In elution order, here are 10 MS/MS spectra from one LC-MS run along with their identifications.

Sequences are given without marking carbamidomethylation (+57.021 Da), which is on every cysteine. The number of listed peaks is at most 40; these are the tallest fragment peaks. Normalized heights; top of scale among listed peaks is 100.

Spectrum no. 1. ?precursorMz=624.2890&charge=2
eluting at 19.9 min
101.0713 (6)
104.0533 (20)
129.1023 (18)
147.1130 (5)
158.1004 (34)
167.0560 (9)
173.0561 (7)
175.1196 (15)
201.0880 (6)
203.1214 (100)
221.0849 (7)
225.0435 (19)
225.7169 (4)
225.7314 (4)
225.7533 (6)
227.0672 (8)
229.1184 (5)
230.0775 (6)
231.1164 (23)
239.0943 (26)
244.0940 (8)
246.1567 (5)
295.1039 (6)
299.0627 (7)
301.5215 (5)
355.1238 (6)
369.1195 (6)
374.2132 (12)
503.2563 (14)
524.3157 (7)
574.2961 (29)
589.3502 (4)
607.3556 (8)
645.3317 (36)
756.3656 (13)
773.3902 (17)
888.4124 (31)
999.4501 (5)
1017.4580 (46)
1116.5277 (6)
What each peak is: 101.0713: immonium Q, 104.0533: immonium M, 175.1196: y1, 201.0880: int. AE, 203.1214: a2, 229.1184: int. VE, 231.1164: b2, 244.0940: int. DQ, 246.1567: y2, 374.2132: y3, 503.2563: y4, 574.2961: y5, 645.3317: y6, 756.3656: y7-NH3, 773.3902: y7, 888.4124: y8, 999.4501: y9-H2O, 1017.4580: y9, 1116.5277: y10
Proposed peptide: MVEDQAAEQAR, 99%
Molecular formula: C49H82N16O20S
Mass error: +1.8 ppm
Cleavages seen: 10 of 10
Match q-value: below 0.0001

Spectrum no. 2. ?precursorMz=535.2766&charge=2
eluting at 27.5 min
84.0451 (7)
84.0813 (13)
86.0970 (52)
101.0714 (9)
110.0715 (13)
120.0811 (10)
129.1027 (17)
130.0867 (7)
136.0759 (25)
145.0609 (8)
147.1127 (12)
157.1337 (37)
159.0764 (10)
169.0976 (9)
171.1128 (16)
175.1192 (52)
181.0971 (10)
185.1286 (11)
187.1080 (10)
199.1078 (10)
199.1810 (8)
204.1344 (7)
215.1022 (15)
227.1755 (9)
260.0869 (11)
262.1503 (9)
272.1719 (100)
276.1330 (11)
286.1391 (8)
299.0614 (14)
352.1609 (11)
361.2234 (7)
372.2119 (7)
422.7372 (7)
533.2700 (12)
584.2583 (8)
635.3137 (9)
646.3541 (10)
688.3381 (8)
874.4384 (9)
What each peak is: 110.0715: immonium H, 136.0759: immonium Y, 175.1192: y1, 272.1719: y2, 352.1609: int. HVD, 635.3137: int. PSVHVD
Proposed peptide: YPSVHVDPR, 90%
Molecular formula: C48H72N14O14
Mass error: +3.2 ppm
Cleavages seen: 2 of 8
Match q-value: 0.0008

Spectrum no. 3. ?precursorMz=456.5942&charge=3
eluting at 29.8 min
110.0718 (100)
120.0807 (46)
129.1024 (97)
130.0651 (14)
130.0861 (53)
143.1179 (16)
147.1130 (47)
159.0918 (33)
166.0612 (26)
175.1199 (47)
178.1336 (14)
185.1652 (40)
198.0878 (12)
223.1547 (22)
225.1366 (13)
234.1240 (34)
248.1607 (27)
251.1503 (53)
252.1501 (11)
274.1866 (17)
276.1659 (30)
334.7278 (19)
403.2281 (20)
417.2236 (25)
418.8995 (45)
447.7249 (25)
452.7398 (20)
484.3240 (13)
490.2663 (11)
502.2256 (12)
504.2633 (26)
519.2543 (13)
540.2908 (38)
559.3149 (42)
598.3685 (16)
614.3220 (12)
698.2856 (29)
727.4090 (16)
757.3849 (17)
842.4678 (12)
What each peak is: 110.0718: immonium H, 129.1024: y1-H2O, 130.0861: y1-NH3, 147.1130: y1, 223.1547: a2, 248.1607: y2, 251.1503: b2, 418.8995: y11^3, 502.2256: int. ETDR, 504.2633: b9^2, 559.3149: y10^2
Proposed peptide: LHETDRLAALTK, 90%
Molecular formula: C59H102N18O19
Mass error: +2.9 ppm
Cleavages seen: 5 of 11
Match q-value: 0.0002

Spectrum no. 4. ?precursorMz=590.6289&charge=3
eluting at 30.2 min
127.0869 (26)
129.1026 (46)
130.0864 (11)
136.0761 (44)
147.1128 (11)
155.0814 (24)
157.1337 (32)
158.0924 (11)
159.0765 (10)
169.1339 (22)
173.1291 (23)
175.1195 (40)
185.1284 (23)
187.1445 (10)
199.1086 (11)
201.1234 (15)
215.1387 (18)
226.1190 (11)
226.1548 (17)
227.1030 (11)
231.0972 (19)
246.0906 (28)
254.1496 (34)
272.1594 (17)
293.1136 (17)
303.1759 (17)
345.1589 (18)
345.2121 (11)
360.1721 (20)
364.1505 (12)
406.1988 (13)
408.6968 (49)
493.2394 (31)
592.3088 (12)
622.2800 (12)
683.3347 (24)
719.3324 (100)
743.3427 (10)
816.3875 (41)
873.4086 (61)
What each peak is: 127.0869: int. GP-CO, 155.0814: int. GP, 157.1337: a2, 158.0924: y1-NH3, 159.0765: int. TG, 175.1195: y1, 185.1284: b2, 187.1445: int. LT-CO, 199.1086: int. PE-CO, 215.1387: int. LT, 226.1190: int. AGP, 227.1030: int. PE, 231.0972: int. TE, 254.1496: int. GPV, 360.1721: y7^2, 408.6968: y8^2, 493.2394: y5, 622.2800: y6, 683.3347: b8-H2O, 719.3324: y7, 816.3875: y8, 873.4086: y9
Proposed peptide: ALTETGAGPVGPPESSGSR, 90%
Molecular formula: C73H120N22O29
Mass error: +3.2 ppm
Cleavages seen: 7 of 18
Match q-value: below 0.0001

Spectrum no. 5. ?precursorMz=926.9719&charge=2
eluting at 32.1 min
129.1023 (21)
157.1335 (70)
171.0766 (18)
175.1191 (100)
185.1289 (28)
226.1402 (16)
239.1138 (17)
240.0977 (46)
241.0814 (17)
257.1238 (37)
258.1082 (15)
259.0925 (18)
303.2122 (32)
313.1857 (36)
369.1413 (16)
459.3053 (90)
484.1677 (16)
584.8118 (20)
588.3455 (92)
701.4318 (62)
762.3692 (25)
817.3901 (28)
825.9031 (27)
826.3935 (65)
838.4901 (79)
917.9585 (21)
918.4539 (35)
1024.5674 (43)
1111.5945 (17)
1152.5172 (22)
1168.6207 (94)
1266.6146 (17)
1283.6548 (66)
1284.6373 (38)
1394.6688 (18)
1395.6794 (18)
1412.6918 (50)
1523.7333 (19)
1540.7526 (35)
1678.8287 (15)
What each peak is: 157.1335: a2, 175.1191: y1, 185.1289: b2, 240.0977: int. QE-H2O, 257.1238: int. QQ, 258.1082: int. QE, 303.2122: y2, 313.1857: b3, 459.3053: y4, 584.8118: y10^2, 588.3455: y5, 701.4318: y6, 762.3692: y13-NH3^2, 825.9031: y14-H2O^2, 826.3935: y14-NH3^2, 838.4901: y7, 917.9585: precursor-H2O^2, 918.4539: precursor-NH3^2, 1024.5674: y8, 1111.5945: y9, 1152.5172: b10, 1168.6207: y10, 1266.6146: y11-NH3, 1283.6548: y11, 1394.6688: y12-H2O, 1395.6794: y12-NH3, 1412.6918: y12, 1523.7333: y13-NH3, 1540.7526: y13, 1678.8287: b15
Proposed peptide: AIQQEDGSWHIEGVKR, 99%
Molecular formula: C80H125N25O26
Mass error: +3.5 ppm
Cleavages seen: 13 of 15
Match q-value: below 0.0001

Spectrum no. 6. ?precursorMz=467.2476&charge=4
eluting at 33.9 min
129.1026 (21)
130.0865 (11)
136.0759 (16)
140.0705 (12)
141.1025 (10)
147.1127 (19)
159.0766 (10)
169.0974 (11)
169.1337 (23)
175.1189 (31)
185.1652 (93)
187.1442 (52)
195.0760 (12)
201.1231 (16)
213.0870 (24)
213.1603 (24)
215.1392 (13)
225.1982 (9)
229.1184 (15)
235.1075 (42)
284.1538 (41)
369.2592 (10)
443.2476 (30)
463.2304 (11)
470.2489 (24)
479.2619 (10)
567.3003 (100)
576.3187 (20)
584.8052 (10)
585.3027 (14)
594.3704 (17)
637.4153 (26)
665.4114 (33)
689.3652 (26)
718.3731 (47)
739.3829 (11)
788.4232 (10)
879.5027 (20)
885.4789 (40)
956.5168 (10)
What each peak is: 159.0766: int. SA, 175.1189: y1, 185.1652: a2, 213.0870: int. DP, 213.1603: b2, 235.1075: int. FS, 284.1538: y5^2, 369.2592: b3, 470.2489: y4, 567.3003: y5, 594.3704: b5, 637.4153: a6, 665.4114: b6, 718.3731: b14-H2O^2, 879.5027: b8
Proposed peptide: VLRPQAVDFSADPGTHR, 99%
Molecular formula: C81H128N26O25
Mass error: +3.7 ppm
Cleavages seen: 8 of 16
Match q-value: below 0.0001

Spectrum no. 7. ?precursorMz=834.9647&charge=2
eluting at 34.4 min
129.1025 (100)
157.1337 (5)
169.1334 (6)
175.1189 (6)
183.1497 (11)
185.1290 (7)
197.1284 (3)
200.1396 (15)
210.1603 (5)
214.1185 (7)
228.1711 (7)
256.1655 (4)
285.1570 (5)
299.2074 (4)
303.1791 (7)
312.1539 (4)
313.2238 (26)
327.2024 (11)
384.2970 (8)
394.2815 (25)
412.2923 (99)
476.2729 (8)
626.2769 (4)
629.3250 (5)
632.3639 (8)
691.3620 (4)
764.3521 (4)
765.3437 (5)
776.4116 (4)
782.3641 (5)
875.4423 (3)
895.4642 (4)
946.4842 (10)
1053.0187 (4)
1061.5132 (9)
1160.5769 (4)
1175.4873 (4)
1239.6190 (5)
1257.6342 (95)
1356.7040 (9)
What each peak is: 129.1025: y1-H2O, 157.1337: a2, 169.1334: int. VP-CO, 185.1290: b2, 197.1284: int. VP, 200.1396: int. AK, 228.1711: int. KV, 299.2074: int. AKV, 312.1539: int. PVD, 313.2238: b3, 384.2970: a4, 394.2815: b4-H2O, 412.2923: b4, 476.2729: y4, 626.2769: int. PVDANE, 629.3250: y12^2, 632.3639: y6, 875.4423: y8, 946.4842: y9, 1061.5132: y10, 1160.5769: y11, 1239.6190: y12-H2O, 1257.6342: y12, 1356.7040: y13
Proposed peptide: LAKVPVDANEGVSIEK, 99%
Molecular formula: C73H125N19O25
Mass error: +3.3 ppm
Cleavages seen: 9 of 15
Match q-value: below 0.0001

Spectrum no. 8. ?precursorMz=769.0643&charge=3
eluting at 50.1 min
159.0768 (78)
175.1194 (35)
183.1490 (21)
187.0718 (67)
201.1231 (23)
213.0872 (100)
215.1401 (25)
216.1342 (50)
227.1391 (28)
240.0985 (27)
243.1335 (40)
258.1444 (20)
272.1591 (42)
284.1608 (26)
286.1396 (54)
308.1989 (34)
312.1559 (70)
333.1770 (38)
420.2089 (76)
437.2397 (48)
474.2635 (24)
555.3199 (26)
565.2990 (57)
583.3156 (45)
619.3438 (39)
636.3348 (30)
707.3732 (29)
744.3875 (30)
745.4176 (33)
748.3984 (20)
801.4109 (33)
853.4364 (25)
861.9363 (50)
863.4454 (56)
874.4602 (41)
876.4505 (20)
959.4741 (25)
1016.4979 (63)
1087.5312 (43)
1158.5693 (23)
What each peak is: 159.0768: b2, 187.0718: y2-H2O, 201.1231: int. LS, 213.0872: int. PD, 215.1401: int. IE-CO, 216.1342: int. SK, 243.1335: int. IE, 258.1444: y5-H2O^2, 272.1591: b3, 308.1989: int. PPI, 312.1559: int. PDV, 333.1770: y3, 420.2089: y4, 437.2397: int. PPIE, 565.2990: b6-H2O, 583.3156: b6, 619.3438: int. PDVPPI, 636.3348: int. PPIEQA, 744.3875: y7, 801.4109: y8, 853.4364: y18-NH3^2, 861.9363: y18^2, 959.4741: y10, 1016.4979: y11, 1087.5312: y12, 1158.5693: y13
Proposed peptide: SALPDVPPIEQAAGGTGPNLSKDA, 90%
Molecular formula: C99H161N27O36
Mass error: +4.9 ppm
Cleavages seen: 11 of 23
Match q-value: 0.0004

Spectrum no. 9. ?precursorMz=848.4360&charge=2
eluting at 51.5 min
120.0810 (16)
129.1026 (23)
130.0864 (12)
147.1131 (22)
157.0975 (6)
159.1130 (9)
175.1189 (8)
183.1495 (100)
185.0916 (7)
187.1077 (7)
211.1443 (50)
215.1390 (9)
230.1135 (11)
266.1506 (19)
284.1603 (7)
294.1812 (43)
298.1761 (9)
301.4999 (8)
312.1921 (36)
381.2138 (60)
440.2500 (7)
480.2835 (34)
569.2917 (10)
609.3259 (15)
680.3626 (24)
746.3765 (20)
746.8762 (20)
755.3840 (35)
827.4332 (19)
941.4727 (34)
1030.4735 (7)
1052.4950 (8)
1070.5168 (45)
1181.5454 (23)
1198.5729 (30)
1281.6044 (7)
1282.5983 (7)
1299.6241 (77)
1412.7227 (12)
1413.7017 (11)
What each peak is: 120.0810: immonium F, 129.1026: y1-H2O, 130.0864: y1-NH3, 147.1131: y1, 157.0975: int. SP-CO, 159.1130: a2, 183.1495: int. PL-CO, 185.0916: int. SP, 187.1077: b2, 211.1443: int. PL, 215.1390: int. LT, 230.1135: int. TQ, 266.1506: b3-H2O, 284.1603: b3, 294.1812: y2, 298.1761: int. SPL, 312.1921: int. PLT, 381.2138: y3, 440.2500: int. PLTQ, 480.2835: y4, 569.2917: int. PLTQE, 609.3259: y5, 680.3626: y6, 746.3765: y13-H2O^2, 746.8762: y13-NH3^2, 827.4332: y7, 941.4727: y8, 1070.5168: y9, 1181.5454: y10-NH3, 1198.5729: y10, 1281.6044: y11-H2O, 1282.5983: y11-NH3, 1299.6241: y11
Proposed peptide: VSPLTQENFAEVSFK, 99%
Molecular formula: C77H118N18O25
Mass error: +3.5 ppm
Cleavages seen: 13 of 14
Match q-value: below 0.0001

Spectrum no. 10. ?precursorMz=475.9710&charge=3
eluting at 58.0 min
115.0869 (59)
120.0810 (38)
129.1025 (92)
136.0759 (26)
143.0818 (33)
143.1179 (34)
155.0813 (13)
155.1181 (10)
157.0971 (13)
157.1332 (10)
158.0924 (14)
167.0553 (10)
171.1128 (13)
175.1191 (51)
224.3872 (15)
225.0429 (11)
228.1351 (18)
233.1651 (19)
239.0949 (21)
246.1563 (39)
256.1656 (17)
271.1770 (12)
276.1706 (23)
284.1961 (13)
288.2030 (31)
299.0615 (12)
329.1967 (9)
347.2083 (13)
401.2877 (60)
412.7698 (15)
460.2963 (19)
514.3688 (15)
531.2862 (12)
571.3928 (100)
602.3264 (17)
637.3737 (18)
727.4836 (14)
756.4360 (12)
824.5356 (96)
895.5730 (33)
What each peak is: 115.0869: a2, 120.0810: immonium F, 129.1025: int. GV-CO, 143.0818: b2, 143.1179: int. GL-CO, 155.0813: int. PG, 157.0971: int. GV, 158.0924: y1-NH3, 171.1128: int. GL, 175.1191: y1, 256.1656: b3, 271.1770: y2-NH3, 276.1706: int. FK, 284.1961: int. GLL, 288.2030: y2, 347.2083: int. FKA, 401.2877: y3, 412.7698: y8^2, 514.3688: y4, 571.3928: y5, 727.4836: y7, 756.4360: b8, 824.5356: y8, 895.5730: y9
Proposed peptide: AALFKAPGVGLLLR, 99%
Molecular formula: C68H116N18O15
Mass error: +3.1 ppm
Cleavages seen: 11 of 13
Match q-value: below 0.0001

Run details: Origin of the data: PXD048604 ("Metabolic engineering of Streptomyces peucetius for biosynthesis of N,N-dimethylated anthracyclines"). The specimen is from Streptomyces peucetius subsp. caesius. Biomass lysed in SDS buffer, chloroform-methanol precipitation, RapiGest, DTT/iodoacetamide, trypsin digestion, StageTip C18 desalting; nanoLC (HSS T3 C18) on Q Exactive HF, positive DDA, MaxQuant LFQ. Proteins were proteolysed with trypsin. Tandem mass spectra were obtained on Q Exactive HF by means of HCD fragmentation.